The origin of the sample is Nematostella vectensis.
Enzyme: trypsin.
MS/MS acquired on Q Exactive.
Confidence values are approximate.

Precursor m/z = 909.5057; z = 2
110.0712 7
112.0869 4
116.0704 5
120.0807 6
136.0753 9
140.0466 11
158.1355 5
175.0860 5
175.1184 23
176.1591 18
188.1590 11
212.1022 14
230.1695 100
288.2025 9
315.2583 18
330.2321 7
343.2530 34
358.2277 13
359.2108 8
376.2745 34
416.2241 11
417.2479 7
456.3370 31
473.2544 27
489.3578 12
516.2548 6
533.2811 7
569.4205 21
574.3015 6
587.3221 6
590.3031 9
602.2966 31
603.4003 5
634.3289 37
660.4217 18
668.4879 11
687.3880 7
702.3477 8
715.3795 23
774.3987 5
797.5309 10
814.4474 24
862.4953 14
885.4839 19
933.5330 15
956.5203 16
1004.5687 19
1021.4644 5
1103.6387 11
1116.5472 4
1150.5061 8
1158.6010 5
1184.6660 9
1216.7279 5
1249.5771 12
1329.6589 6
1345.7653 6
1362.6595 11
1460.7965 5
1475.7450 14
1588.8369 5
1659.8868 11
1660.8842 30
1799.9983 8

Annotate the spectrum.
112.0869 -> immonium R-NH3 | 120.0807 -> immonium F | 175.1184 -> y1 | 230.1695 -> whole tag | 315.2583 -> a1 | 343.2530 -> b1 | 456.3370 -> b2 | 516.2548 -> y4-NH3 | 533.2811 -> y4 | 569.4205 -> b3 | 634.3289 -> y5 | 668.4879 -> b4 | 797.5309 -> b5 | 1021.4644 -> y9 | 1150.5061 -> y10 | 1184.6660 -> b9 | 1249.5771 -> y11 | 1362.6595 -> y12 | 1475.7450 -> y13

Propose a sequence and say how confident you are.
(+229.16)-IIIVEQSGDTPFNR
Confidence: high, 99%

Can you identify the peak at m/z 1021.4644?
The peak at m/z 1021.4644 is assigned to y9, which represents the last 9 residues (QSGDTPFNR), charge 1+.

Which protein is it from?
Beta-1,4-N-acetylgalactosaminyltransferase bre-4 (NEMVEDRAFT_v1g178089, A7RHV5), residues 66 to 79.

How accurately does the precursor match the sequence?
Calc. m/z 909.5016, error +4.5 ppm.

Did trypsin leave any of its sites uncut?
No, none.